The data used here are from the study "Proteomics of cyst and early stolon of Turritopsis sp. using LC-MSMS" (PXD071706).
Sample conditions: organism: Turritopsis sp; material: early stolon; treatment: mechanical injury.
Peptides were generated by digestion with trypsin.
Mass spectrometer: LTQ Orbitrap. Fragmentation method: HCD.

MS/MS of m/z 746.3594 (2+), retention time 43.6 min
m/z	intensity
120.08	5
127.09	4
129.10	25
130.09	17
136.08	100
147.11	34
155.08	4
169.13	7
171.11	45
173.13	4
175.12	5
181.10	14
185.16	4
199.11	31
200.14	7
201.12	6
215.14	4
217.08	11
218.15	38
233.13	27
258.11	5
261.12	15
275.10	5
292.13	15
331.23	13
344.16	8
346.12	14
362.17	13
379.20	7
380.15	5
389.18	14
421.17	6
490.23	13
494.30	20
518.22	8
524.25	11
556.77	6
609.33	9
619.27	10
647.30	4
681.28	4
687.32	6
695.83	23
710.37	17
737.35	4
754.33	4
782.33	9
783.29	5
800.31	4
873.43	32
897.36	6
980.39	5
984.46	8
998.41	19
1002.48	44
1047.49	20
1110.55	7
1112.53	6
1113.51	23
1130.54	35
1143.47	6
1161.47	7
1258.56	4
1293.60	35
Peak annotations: no ion series assigned
Match: unknown
Measured neutral mass: 1490.704 Da